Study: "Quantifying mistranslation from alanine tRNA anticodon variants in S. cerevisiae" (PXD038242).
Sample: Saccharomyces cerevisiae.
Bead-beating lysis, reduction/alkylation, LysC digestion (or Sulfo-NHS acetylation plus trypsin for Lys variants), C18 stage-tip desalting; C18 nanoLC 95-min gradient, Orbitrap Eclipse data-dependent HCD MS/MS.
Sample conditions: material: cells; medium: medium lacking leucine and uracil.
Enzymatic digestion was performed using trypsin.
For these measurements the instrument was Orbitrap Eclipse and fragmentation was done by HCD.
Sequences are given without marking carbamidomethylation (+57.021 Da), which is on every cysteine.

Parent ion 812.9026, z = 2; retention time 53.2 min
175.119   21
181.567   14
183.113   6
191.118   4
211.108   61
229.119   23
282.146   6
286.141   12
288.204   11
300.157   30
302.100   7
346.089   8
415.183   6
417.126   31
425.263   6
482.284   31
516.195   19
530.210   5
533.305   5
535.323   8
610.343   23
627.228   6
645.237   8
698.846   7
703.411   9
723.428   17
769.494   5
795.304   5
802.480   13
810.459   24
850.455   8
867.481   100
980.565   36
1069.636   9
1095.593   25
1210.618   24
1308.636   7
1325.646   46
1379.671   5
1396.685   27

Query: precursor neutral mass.
It comes to 1623.791 Da, via (m/z − 1.00728) × 2.

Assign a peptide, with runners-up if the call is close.
[+42.0106]-SVADDDLGSLQGHIR [confident]

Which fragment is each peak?
867.48 is y8, 211.11 is b2-H2O, 1325.65 is y12, 980.57 is y9, 417.13 is internal ADDD, 482.28 is y4, 300.16 is b3, 1396.69 is y13, 1095.59 is y10, 1210.62 is y11, 810.46 is y7, 229.12 is b2, 610.34 is y5, 175.12 is y1, 723.43 is y6, 286.14 is internal VAD, 288.20 is y2, 850.46 is y8-NH3, 346.09 is internal DDD, 645.24 is b6, 698.85 is y13^2, 302.10 is internal ADD, 415.18 is b4, 282.15 is b3-H2O, 425.26 is y3, 627.23 is b6-H2O, 530.21 is b5